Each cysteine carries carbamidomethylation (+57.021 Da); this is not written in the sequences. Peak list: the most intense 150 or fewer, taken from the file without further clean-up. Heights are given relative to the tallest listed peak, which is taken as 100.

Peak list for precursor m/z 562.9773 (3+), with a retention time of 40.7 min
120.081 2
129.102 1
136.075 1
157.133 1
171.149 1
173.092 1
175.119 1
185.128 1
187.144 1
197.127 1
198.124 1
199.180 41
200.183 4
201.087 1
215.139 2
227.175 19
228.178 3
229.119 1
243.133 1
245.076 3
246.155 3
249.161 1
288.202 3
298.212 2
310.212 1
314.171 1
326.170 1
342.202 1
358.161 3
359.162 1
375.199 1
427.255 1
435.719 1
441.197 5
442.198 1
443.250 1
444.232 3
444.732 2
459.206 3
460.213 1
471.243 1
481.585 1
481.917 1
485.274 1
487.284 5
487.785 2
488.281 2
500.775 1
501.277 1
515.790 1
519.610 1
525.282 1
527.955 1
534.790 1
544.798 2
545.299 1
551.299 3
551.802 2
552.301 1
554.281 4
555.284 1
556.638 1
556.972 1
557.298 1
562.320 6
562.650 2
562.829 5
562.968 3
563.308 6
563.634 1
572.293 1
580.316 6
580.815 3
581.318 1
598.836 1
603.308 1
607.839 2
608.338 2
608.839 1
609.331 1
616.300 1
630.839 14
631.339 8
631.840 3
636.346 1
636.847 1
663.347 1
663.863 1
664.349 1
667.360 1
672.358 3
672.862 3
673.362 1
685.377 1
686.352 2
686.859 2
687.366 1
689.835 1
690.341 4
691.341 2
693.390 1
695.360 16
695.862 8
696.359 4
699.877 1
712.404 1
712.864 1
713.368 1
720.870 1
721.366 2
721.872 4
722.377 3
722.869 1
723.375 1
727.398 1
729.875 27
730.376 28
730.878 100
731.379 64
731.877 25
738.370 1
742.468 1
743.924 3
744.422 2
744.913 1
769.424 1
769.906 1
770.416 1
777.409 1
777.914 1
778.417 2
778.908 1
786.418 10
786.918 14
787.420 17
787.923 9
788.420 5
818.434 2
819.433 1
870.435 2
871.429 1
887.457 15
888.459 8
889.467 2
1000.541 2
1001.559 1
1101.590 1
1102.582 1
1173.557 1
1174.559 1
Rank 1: LLAETADMIGVRELR (very high, 99%)
Molecular formula: C72H127N21O23S; Explained intensity: 61%; Precursor neutral mass: 1685.910 Da
Assignments: 157.133 = internal LA-CO, 173.092 = internal TA, 175.119 = y1+, 185.128 = internal LA, 199.180 = a2+, 200.183 = a2+ M+1, 201.087 = internal AE, 215.139 = internal EL-CO, 227.175 = b2+, 228.178 = b2+ M+1, 243.133 = internal EL, 288.202 = y2+, 298.212 = b3+, 314.171 = internal LAE, 427.255 = b4+, 487.284 = y8++, 487.785 = y8++ M+1, 525.282 = y14+++, 544.798 = y9++, 545.299 = y9++ M+1, 556.972 = p-H2O+++, 557.298 = p-NH3+++, 580.316 = y10++, 580.815 = y10++ M+1, 581.318 = y10++ M+2, 630.839 = y11++, 631.339 = y11++ M+1, 631.840 = y11++ M+2, 686.352 = y12-H2O++, 686.859 = y12-H2O++ M+1, 687.366 = y12-H2O++ M+2, 695.360 = y12++, 695.862 = y12++ M+1, 696.359 = y12++ M+2, 712.404 = y6-NH3+, 721.872 = y13-H2O++, 722.377 = y13-H2O++ M+1, 730.878 = y13++, 731.379 = y13++ M+1, 731.877 = y13++ M+2, 778.417 = y14-H2O++, 778.908 = y14-NH3++, 787.420 = y14++, 787.923 = y14++ M+1, 788.420 = y14++ M+2

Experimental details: Experimental condition: run type: standard. Frag. method: HCD. These are synthetic peptides, not a digest.